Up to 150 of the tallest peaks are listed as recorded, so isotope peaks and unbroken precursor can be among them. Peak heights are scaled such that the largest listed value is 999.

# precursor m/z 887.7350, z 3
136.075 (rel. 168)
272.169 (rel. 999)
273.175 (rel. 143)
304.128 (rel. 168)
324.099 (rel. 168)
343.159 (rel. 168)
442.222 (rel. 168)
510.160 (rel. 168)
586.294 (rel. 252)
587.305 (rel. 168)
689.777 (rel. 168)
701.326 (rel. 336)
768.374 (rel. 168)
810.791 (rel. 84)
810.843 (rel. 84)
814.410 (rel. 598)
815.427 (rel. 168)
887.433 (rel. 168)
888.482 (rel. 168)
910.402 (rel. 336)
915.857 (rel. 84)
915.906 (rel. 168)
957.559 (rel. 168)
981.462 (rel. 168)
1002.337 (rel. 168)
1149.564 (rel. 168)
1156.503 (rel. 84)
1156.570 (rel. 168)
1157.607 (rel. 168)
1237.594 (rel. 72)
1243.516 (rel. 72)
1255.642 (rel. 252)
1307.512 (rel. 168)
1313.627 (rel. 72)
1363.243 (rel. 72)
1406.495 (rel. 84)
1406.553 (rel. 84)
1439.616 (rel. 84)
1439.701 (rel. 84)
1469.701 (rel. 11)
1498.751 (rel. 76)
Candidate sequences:
- YC[Carbamidomethyl]ADEPEHGTFVVDNLLDAGADPR | strong
Molecular formula: C114H169N31O41S
Error: +0.7 ppm
Backbone bonds with an ion: 10 of 23
Neutral mass: 2660.183 Da
Peak identities: y2 at 272.169, y6 at 586.294, y7 at 701.326, y8 at 814.410, y11 at 1156.570, y12 at 1255.642, b2 at 324.099, b4 at 510.160, b11 at 1307.512, b12 at 1406.553, b14^2+ at 810.843, y12-H2O at 1237.594, b16-NH3^2+ at 915.906, imm(Y) at 136.075, y2 isotope at 273.175

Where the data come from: The sample: organism: Schwanniomyces etchellsii; strain: CECT 11406; material: yeast cells. Digestion was done with trypsin. The measurements were made on TripleTOF 6600+.